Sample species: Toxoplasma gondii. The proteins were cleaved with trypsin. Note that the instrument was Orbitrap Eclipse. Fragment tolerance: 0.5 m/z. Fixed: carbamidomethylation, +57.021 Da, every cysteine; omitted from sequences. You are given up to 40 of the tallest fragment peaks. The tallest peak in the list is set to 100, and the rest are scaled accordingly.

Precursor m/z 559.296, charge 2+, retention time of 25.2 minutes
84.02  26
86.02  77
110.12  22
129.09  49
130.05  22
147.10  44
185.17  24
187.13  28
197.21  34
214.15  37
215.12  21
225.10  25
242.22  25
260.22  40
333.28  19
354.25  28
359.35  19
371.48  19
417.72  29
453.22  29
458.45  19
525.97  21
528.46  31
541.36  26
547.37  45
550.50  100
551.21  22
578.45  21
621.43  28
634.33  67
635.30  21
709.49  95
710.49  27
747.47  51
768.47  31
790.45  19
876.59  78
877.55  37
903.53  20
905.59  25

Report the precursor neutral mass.
In daltons, 1116.577, from (m/z − 1.00728) × 2.

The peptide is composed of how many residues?
Length: 10 residues.

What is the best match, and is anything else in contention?
  QLELSSTPSR: almost certain

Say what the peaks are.
86.02: imm L/I, 214.15: a2, 225.10: b2-NH3, 242.22: b2, 354.25: b3-NH3, 359.35: y3, 547.37: y5, 550.50: parent-H2O²⁺, 634.33: y6, 635.30: y6 13C, 747.47: y7, 876.59: y8, 877.55: y8 13C

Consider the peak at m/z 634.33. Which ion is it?
The identity of the m/z 634.33 peak is y6: the last 6 residues (SSTPSR), charge 1+.

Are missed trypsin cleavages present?
The peptide contains none.

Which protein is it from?
Myosin G (TGME49_314780, A0A125YV37), residues 1009 to 1018.

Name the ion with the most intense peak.
m/z: 550.50 | Ion: parent-H2O²⁺ | Description: the whole peptide after loss of water